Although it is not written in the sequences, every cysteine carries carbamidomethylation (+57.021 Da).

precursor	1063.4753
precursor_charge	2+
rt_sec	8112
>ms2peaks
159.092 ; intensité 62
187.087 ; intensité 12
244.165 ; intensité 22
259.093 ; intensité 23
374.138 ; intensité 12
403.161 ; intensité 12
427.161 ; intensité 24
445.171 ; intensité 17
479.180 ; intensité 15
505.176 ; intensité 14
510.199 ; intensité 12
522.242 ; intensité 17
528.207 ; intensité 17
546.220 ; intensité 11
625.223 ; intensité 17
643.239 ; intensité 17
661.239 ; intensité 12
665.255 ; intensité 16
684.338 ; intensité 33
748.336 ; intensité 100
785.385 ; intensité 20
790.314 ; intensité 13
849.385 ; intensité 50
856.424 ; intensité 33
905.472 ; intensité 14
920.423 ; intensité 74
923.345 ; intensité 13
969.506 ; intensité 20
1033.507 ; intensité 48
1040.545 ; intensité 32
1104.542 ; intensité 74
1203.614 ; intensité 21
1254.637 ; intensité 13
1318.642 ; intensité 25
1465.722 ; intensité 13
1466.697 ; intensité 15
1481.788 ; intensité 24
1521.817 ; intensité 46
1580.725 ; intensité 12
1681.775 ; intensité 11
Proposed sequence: EEWTDFDVAIATPEMM[+15.9949]PK
P(correct): 60%
Alternative assignments: EEWTDFDVAIATPEM[+15.9949]MPK (40%)
These differ only in where the modification sits.
From protein: Large ribosomal subunit protein uL1 (rplA, O67759)
Taxon: Aquifex aeolicus
Precursor neutral mass: 2124.936 Da
Peaks accounted for under the best match: 159.092 is immonium W, 244.165 is y2+, 259.093 is b2+, 403.161 is WTD internal, 427.161 is b3-H2O+, 445.171 is b3+, 479.180 is TDFD internal, 505.176 is PEMM[+15.9949] internal, 522.242 is y4+, 528.207 is b4-H2O+, 546.220 is b4+, 643.239 is b5-H2O+, 684.338 is y6-CH4SO+, 748.336 is y6+, 785.385 is y7-CH4SO+, 849.385 is y7+, 856.424 is y8-CH4SO+, 920.423 is y8+, 923.345 is b7+, 969.506 is y9-CH4SO+, 1033.507 is y9+, 1040.545 is y10-CH4SO+, 1104.542 is y10+, 1203.614 is y11+, 1254.637 is y12-CH4SO+, 1318.642 is y12+, 1580.725 is y14+, 1681.775 is y15+

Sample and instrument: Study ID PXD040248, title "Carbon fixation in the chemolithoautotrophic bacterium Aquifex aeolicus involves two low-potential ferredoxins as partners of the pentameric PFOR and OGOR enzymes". Organism: Aquifex aeolicus. Sample conditions: strain: VF5; material: cells; medium: SME mineral medium with thiosulfate under H2/CO2; time: late exponential phase; extract: total protein extract (5% SDS), S-Trap digestion. Proteins were cut into peptides with trypsin. MS/MS on Q Exactive, fragmentation by HCD.